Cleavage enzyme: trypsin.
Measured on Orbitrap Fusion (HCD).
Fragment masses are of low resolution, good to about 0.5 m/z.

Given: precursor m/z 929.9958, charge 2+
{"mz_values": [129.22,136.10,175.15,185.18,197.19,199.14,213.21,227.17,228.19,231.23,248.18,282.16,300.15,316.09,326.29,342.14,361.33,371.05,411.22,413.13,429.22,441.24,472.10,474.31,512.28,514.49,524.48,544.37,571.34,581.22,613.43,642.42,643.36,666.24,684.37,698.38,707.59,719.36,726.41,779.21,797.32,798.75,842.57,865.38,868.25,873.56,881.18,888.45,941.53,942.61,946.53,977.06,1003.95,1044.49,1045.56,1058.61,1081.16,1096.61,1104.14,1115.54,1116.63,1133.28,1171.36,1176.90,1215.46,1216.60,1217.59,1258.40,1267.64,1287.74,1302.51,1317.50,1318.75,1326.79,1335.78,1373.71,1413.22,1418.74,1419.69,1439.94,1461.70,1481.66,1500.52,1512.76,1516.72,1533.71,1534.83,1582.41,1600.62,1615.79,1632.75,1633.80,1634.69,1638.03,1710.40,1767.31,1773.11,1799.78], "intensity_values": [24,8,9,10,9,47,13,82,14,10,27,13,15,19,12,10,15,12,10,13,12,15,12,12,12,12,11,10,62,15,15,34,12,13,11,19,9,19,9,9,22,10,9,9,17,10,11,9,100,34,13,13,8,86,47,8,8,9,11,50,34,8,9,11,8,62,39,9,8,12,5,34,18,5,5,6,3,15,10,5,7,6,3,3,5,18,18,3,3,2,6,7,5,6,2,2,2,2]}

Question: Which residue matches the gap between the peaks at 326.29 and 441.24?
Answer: The step is 114.95; aspartate (D) has residue mass 115.03 and matches it.

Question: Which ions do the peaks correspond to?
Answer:
- y2+, 248.18
- y3+, 361.33
- y4+, 474.31
- y5+, 571.34
- y6+, 642.42
- y9+, 941.53
- y10+, 1044.49
- y11+, 1115.54
- y12+, 1216.60
- y13+, 1317.50
- y14+, 1418.74
- y15+, 1533.71
- y16+, 1632.75
- y17++, 873.56
- b2+, 227.17
- b3+, 326.29
- b4+, 441.24
- b6+, 643.36
- y15-NH3+, 1516.72
- y16-NH3+, 1615.79
- b7-H2O+, 726.41
- b15-NH3+, 1481.66
- a2+, 199.14
- y9+ isotope, 942.61
- y10+ isotope, 1045.56
- y11+ isotope, 1116.63
- y14+ isotope, 1419.69
- y15+ isotope, 1534.83
- y16+ isotope, 1633.80

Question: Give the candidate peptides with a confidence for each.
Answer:
- LIVDTTTACPSDAPIITK, 0.99

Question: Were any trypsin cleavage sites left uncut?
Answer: The peptide contains none.

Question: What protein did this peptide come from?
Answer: Uncharacterized protein zpy1.L isoform X1 (zpy1.L, A0A8J0USK1), residues 252 to 269; it is shared, with other genes numbering 3.